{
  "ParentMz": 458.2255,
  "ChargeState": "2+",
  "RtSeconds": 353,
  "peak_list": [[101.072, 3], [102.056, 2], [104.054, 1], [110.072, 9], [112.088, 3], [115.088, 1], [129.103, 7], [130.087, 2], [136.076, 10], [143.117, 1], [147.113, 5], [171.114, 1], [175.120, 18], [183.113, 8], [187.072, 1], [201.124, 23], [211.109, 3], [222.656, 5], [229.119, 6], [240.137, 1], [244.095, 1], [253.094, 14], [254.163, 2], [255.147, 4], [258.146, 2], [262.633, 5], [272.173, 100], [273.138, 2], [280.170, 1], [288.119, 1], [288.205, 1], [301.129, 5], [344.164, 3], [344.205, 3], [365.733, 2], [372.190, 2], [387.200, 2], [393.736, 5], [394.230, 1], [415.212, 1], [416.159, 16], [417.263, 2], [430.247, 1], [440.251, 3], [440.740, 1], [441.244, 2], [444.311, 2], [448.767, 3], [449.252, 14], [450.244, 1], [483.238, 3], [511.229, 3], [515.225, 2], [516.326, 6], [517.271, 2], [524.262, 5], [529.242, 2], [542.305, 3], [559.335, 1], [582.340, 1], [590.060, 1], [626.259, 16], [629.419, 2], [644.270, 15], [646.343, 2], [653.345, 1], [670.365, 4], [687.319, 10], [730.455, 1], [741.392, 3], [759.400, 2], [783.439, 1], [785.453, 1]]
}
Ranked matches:
#1 EVYHDPR (0.99)
Modified residues: none
Calculated monoisotopic mass: 914.4246 Da
Precursor error: +12.9 ppm
Matched intensity: 69%
Backbone bonds with an ion: 5 of 6
From protein: ABC transporter periplasmic binding domain protein (DEACI_0593, A0A8S0XV21)
Taxon: Acididesulfobacillus acetoxydans
Precursor neutral mass: 914.436 Da
Ion assignments:
y2	272.17
a2	201.12
y1	175.12
b5-H2O	626.26
int. YHD	416.16
b5	644.27
int. HD	253.09
imm. Y	136.08
y5	687.32
imm. H	110.07
b2	229.12
y4++	262.63
y4	524.26
int. YH	301.13
y2-NH3	255.15
imm. R-NH3	112.09
b2-H2O	211.11
y5++	344.16
b4-H2O	511.23
a1	102.06
y2-H2O	254.16
b4	529.24
int. YH-CO	273.14
y3	387.20
int. VYHD	515.23

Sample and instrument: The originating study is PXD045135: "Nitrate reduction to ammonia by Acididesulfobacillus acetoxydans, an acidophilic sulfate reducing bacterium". This one is from Acididesulfobacillus acetoxydans. Sample details: strain: DSM 29876; material: cells; medium: anoxic basal medium with glycerol and yeast extract; time: mid-exponential phase; treatment: nitrate as electron acceptor (20 mM nitrate). Proteins were digested with trypsin. The spectra come from Orbitrap Exploris 480, and fragmentation was by HCD.